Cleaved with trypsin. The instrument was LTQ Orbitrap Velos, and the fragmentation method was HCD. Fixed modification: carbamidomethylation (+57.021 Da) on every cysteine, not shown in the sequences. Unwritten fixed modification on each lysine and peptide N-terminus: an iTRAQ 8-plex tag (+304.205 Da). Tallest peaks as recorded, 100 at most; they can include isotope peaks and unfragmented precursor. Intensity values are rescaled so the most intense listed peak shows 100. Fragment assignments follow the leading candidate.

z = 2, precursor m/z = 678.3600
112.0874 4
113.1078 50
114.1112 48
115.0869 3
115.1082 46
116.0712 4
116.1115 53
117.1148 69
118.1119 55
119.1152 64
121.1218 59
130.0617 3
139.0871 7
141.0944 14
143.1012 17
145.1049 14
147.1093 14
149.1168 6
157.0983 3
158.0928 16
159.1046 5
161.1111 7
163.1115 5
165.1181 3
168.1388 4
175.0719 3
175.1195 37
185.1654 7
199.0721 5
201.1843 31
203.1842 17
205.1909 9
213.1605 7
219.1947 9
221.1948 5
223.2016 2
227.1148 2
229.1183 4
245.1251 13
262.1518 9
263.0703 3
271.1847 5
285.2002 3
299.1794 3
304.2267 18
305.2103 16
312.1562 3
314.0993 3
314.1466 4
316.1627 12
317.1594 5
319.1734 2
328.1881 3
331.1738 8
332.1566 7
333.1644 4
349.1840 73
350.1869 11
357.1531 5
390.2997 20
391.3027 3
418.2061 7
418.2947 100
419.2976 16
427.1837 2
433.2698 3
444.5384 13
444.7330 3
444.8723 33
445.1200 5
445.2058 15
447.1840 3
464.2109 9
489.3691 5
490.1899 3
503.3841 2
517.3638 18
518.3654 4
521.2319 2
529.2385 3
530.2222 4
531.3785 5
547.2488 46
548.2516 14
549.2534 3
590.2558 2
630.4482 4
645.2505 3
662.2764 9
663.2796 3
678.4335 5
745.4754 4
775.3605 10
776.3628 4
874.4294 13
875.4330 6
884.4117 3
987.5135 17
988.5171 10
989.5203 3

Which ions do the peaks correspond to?
175.1195 y(1) +R, 262.1518 y(2) +S, 349.1840 y(3) +S, 464.2109 y(4) +D, 418.2947 b(1) +L, 517.3638 b(2) +V, 630.4482 b(3) +L, 745.4754 b(4) +D, 158.0928 y(1)-NH3, 245.1251 y(2)-NH3, 331.1738 y(3)-H2O, 332.1566 y(3)-NH3, 447.1840 y(4)-NH3, 547.2488 y(5)-CH4SO, 662.2764 y(6)-CH4SO, 775.3605 y(7)-CH4SO, 874.4294 y(8)-CH4SO, 390.2997 a(1), 489.3691 a(2), 328.1881 int VLD, 112.0874 immonium R-NH3, 305.2103 cleaved tag, 113.1078 reporter, 114.1112 reporter, 115.1082 reporter, 116.1115 reporter, 117.1148 reporter, 118.1119 reporter, 119.1152 reporter, 121.1218 reporter, 350.1869 y(3) 13C, 391.3027 a(1) 13C, 419.2976 b(1) 13C, 518.3654 b(2) 13C, 548.2516 y(5)-CH4SO 13C, 549.2534 y(5)-CH4SO 13C2, 663.2796 y(6)-CH4SO 13C, 776.3628 y(7)-CH4SO 13C, 875.4330 y(8)-CH4SO 13C

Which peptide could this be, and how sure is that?
LVLDM[Oxidation]DSSR (99%)

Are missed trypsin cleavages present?
Count: 0.

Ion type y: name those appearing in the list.
y1, y2, y3 and y4.